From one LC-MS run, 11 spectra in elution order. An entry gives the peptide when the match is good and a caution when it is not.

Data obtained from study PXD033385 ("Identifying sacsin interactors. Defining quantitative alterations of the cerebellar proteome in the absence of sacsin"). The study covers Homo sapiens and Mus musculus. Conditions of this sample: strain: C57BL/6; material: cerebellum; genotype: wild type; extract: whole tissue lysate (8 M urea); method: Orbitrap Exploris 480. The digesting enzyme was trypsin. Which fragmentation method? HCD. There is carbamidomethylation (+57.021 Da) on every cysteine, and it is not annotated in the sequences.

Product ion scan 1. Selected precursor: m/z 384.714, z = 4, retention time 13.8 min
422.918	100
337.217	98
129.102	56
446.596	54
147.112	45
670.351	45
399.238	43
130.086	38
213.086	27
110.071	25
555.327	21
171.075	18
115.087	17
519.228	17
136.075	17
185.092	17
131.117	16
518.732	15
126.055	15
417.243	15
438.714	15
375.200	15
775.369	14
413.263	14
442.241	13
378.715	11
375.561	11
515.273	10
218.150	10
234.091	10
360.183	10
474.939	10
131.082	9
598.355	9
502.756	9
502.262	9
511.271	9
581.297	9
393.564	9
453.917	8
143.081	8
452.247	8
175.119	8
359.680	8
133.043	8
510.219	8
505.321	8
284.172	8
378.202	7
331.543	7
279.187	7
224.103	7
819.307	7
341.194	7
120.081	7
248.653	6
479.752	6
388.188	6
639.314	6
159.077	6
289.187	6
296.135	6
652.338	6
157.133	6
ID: no confident match
Neutral mass: 1534.827 Da

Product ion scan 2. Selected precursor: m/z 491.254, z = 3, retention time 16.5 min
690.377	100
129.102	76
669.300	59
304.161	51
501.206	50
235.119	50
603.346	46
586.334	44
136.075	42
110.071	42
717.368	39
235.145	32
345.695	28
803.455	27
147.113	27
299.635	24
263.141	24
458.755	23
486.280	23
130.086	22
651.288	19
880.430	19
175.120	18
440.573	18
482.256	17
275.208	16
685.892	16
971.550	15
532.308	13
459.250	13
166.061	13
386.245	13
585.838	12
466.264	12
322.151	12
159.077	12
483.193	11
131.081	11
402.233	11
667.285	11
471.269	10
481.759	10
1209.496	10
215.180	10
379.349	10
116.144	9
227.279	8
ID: no reliable match
Neutral mass: 1470.740 Da

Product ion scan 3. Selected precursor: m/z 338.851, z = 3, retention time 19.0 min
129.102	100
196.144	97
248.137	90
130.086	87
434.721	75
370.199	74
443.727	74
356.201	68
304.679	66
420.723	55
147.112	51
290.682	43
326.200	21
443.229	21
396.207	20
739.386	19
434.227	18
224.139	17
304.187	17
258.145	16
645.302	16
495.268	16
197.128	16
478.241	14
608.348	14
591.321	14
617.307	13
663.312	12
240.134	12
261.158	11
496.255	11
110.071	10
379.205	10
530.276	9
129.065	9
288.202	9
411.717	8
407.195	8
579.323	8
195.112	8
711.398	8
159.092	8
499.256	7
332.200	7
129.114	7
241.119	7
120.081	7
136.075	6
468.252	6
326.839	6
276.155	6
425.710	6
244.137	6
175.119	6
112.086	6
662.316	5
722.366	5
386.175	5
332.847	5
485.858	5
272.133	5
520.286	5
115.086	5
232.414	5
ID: QID[-18.0106]RIMEK
Reliability: 0.65
Neutral mass: 1013.531 Da
Peak assignments: 129.102: y1-H2O, 248.137: b4 2+, 130.086: y1-NH3, 434.721: b7 2+, 370.199: b6 2+, 304.679: b5 2+, 147.112: y1, 739.386: b6, 224.139: b2-H2O, 258.145: y2-H2O, 495.268: b4, 478.241: b4-NH3, 608.348: b5, 591.321: b5-NH3, 530.276: int. RIME, 407.195: y3, 711.398: a6, 129.114: Imm-R, 276.155: y2, 425.710: b7-H2O 2+, 112.086: Imm-R-NH3, 722.366: b6-NH3, 332.847: parent-H2O 3+

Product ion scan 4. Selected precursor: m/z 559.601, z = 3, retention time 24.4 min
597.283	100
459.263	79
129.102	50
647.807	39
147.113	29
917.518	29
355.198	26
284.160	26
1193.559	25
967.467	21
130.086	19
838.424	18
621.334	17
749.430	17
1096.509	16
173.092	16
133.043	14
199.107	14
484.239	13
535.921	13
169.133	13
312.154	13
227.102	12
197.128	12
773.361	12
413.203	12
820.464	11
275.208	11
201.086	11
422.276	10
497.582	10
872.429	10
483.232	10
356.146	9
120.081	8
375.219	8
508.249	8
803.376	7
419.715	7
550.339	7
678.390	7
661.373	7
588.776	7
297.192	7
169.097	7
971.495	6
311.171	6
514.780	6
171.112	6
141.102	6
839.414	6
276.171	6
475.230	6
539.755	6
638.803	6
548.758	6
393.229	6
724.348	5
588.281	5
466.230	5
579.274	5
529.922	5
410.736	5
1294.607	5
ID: ADT[-18.0106]LTPEECQQFKK
Reliability: 0.60
Alternatives: AD[-18.0106]TLTPEECQQFKK, probability 0.25
Neutral mass: 1675.781 Da
Peak assignments for the first candidate: 597.283: y9 2+, 129.102: y1-H2O, 647.807: y10 2+, 147.113: y1, 1193.559: y9, 967.467: y7, 130.086: y1-NH3, 838.424: y6, 1096.509: y8, 133.043: Imm-C(cam), 199.107: int. TP, 484.239: b5, 535.921: y13 3+, 169.133: int. T[-18.0106]L-CO, 312.154: int. DT[-18.0106]L, 227.102: int. PE, 197.128: int. T[-18.0106]L, 413.203: int. DT[-18.0106]LT, 275.208: y2, 422.276: y3, 497.582: y12 3+, 356.146: int. PEE, 120.081: Imm-F, 803.376: y13 2+, 419.715: y6 2+, 550.339: y4, 678.390: y5, 588.776: y9-NH3 2+, 171.112: int. TP-CO, 276.171: int. FK, 475.230: y7-H2O 2+, 539.755: y8-H2O 2+, 638.803: y10-H2O 2+, 548.758: y8 2+, 588.281: y9-H2O 2+, 466.230: b5-H2O, 1294.607: y10

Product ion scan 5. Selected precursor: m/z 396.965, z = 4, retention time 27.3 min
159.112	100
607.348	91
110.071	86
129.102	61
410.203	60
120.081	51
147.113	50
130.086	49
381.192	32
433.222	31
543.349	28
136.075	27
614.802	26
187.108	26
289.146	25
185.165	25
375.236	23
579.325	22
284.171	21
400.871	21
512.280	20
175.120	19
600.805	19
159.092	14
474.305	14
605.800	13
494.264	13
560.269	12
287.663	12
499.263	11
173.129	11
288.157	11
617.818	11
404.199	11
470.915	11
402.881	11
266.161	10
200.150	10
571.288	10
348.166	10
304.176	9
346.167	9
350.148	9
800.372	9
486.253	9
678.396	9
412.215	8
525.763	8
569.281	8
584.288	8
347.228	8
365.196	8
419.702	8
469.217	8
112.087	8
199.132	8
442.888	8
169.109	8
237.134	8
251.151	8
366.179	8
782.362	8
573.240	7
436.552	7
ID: HRAPN[+0.9840]GGFFRSPIK
Reliability: 0.55
Neutral mass: 1583.831 Da
Peak assignments: 110.071: Imm-H, 129.102: y1-H2O, 410.203: b11 3+, 120.081: Imm-F, 147.113: y1, 130.086: y1-NH3, 381.192: b10 3+, 614.802: b11 2+, 289.146: b5 2+, 605.800: b11-H2O 2+, 571.288: b10 2+, 346.167: b7 2+, 419.702: b8 2+, 112.087: Imm-R-NH3

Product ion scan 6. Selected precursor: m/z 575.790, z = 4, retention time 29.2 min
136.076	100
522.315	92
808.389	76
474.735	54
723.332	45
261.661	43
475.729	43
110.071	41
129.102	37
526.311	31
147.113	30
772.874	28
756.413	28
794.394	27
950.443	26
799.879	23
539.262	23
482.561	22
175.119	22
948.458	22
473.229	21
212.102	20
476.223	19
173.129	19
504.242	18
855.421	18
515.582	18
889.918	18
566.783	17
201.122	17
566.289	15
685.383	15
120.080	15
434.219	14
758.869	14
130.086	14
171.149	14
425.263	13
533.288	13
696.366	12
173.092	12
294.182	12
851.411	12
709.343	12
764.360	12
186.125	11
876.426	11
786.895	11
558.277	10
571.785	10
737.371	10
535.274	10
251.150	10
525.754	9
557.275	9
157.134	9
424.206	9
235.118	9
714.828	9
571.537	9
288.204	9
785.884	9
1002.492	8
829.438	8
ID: unknown
Neutral mass: 2299.131 Da

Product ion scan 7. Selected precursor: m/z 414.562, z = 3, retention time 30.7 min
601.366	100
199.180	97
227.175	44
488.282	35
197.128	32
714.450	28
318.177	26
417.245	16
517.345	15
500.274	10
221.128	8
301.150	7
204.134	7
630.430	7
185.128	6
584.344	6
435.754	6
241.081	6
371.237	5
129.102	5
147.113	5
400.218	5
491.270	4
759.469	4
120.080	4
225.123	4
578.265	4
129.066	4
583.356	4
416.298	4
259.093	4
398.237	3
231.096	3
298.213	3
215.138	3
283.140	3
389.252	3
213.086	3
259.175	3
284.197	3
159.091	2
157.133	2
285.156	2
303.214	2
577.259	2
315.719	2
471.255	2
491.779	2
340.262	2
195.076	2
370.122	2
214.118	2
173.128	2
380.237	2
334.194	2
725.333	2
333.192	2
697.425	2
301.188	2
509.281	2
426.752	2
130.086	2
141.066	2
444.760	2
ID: ELEE[-18.0106]EITLRK
Reliability: 0.20
Alternatives: ELE[-18.0106]EEITLRK, probability 0.10; E[-18.0106]LEEEITLRK, probability 0.10
Neutral mass: 1240.664 Da
Peak assignments for the first candidate: 517.345: y4, 500.274: y8 2+, 630.430: y5, 435.754: y7 2+, 371.237: y6-H2O 2+, 129.102: y1-H2O, 147.113: y1, 491.270: y8-H2O 2+, 759.469: y6, 225.123: b2-H2O, 416.298: y3, 215.138: a2, 259.175: y4 2+, 303.214: y2, 315.719: y5 2+, 380.237: y6 2+, 725.333: b6, 426.752: y7-H2O 2+, 130.086: y1-NH3

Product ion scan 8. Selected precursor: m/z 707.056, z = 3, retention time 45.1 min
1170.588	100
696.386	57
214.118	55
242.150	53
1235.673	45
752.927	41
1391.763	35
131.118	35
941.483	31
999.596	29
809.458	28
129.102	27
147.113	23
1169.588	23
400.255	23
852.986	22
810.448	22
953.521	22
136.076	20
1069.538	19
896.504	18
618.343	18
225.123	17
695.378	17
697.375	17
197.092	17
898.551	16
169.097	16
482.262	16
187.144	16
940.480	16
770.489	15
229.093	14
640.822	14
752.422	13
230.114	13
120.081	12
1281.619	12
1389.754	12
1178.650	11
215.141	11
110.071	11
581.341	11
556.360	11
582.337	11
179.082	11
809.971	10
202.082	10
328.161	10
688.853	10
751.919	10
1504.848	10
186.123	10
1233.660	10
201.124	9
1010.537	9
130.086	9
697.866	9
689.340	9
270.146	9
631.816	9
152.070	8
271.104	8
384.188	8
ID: none found
Neutral mass: 2118.146 Da

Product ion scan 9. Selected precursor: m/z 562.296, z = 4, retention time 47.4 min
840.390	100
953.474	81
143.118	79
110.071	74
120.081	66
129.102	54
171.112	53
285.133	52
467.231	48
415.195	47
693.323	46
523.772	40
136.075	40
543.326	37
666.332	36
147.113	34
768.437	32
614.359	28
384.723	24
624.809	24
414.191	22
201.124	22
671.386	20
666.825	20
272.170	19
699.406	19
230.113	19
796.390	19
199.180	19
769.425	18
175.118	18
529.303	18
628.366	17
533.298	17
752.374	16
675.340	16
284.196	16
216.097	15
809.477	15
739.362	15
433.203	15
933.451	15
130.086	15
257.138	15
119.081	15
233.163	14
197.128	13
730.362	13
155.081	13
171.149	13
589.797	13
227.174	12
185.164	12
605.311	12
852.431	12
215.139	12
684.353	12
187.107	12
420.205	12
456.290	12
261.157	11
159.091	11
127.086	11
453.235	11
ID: FRESIYHIMATQPGASALPR selected as M+1
Reliability: 0.99
Matched intensity: 39% | Protein: Pleckstrin homology domain-containing family D member 1 (Plekhd1, B2RPU2) | Protein's organism: Mus musculus | Neutral mass: 2245.155 Da (M+1 peak)
Peak assignments: 110.071: Imm-H, 120.081: Imm-F, 467.231: b7 2+, 523.772: b8 2+, 136.075: Imm-Y, 543.326: y5, 666.332: b11-H2O 2+, 768.437: y8, 614.359: y6, 384.723: y8 2+, 624.809: b10 2+, 671.386: y7, 666.825: b11-NH3 2+, 272.170: y2, 230.113: int. ASA, 796.390: b6, 175.118: y1, 675.340: b11 2+, 216.097: int. GAS, 739.362: b12 2+, 933.451: b7, 730.362: b12-H2O 2+, 456.290: y4

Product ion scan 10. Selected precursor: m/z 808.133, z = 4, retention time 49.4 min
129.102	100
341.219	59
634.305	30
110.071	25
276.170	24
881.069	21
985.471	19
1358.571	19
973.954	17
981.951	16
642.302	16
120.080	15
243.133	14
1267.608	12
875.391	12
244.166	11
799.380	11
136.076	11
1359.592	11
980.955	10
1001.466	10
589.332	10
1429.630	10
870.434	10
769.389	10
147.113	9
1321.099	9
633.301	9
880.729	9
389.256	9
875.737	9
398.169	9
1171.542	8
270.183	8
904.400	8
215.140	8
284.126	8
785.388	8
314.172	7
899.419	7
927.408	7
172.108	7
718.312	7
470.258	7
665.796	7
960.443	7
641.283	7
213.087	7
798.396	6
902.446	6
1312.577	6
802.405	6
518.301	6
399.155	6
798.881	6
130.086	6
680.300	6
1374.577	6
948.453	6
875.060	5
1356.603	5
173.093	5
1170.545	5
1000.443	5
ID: FKLEAP[+15.9949]DADELPRSDFDPGQDTYQHPPK
Reliability: 0.50
Alternatives: FKLEAPDADELP[+15.9949]RSDFDPGQDTYQHPPK, probability 0.15; FKLEAPDADELPRSDFDP[+15.9949]GQDTYQHPPK, probability 0.05
Neutral mass: 3228.503 Da
Peak assignments for the first candidate: 129.102: y1-H2O, 341.219: y3, 634.305: y11 2+, 110.071: Imm-H, 276.170: b2, 881.069: y23 3+, 985.471: y8, 981.951: b17 2+, 120.080: Imm-F, 243.133: int. LE, 1267.608: y11, 875.391: b23 3+, 244.166: y2, 136.076: Imm-Y, 589.332: b5, 870.434: y7, 769.389: y6, 147.113: y1, 1321.099: y23 2+, 389.256: b3, 398.169: int. DPGQ, 1171.542: y20 2+, 215.140: int. LE-CO, 314.172: int. LEA, 718.312: int. PRSDFD, 213.087: int. DP, 1312.577: b23 2+, 518.301: b4, 130.086: y1-NH3, 1356.603: y24 2+, 1170.545: y10

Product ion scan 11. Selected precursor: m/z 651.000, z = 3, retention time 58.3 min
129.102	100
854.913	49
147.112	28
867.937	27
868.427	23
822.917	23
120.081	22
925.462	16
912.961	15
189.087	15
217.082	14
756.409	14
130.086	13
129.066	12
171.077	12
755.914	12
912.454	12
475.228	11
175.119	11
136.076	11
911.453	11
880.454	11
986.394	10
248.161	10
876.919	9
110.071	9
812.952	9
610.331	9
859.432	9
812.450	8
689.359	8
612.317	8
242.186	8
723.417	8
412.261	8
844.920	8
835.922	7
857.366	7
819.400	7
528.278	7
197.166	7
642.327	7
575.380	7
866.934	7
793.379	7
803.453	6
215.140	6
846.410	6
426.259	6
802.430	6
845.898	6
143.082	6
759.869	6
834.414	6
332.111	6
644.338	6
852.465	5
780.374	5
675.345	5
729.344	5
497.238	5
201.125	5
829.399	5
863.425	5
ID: KIPRNELLEEFM[+15.9949]DTAK selected as M+1
Reliability: 0.75
Neutral mass: 1949.978 Da (M+1 peak)
Peak assignments: 129.102: y1-H2O, 854.913: y14 2+, 147.112: y1, 822.917: y14-CH4SO 2+, 120.081: Imm-F, 130.086: y1-NH3, 911.453: y15 2+, 986.394: y8, 610.331: int. PRNEL, 242.186: b2, 723.417: int. PRNELL, 857.366: y7, 866.934: b14 2+, 846.410: y14-NH3 2+, 426.259: b7 2+, 845.898: y14-H2O 2+, 201.125: y2-NH3